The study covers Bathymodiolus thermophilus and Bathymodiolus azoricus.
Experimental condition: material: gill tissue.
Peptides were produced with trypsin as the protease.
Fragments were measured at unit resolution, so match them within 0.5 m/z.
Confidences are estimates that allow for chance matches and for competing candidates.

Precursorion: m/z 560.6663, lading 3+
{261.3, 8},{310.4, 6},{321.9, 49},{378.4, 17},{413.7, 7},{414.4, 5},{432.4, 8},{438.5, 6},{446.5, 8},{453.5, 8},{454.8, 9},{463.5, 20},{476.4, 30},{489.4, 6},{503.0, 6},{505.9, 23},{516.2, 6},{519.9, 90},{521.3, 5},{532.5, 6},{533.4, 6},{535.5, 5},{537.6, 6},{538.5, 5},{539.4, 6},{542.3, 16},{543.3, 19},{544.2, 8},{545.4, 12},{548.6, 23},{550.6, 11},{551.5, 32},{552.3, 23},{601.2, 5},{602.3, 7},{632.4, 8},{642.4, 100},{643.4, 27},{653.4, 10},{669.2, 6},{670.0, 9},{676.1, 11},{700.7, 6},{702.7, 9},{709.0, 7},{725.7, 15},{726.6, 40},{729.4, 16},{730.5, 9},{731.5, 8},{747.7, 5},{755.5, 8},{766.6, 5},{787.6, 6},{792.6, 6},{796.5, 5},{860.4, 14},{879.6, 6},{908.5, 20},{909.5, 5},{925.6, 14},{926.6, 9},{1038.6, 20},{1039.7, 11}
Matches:
1. LYKPNIPVIPIEQR	0.99
Monoisotopic mass: 1678.9770 Da
Precursor error: +0.0 ppm
Intensity explained: 51%
Cleavages seen: 6 of 13
Precursor neutral mass: 1678.977 Da
Residues the ladder does not order: L1-Y2, K3-I6, P7-V8, E12-R14
Peak annotations: 642.4 -> y5, 519.9 -> b9^2+, 321.9 -> y5^2+, 476.4 -> y8^2+, 643.4 -> y5 13C, 1038.6 -> b9, 463.5 -> b8^2+, 908.5 -> b8-NH3, 378.4 -> y6^2+, 729.4 -> b6, 925.6 -> b8, 545.4 -> y4, 1039.7 -> b9 13C, 730.5 -> b6 13C, 926.6 -> b8 13C, 702.7 -> y12^2+, 755.5 -> y6, 432.4 -> y3, 909.5 -> b8-NH3 13C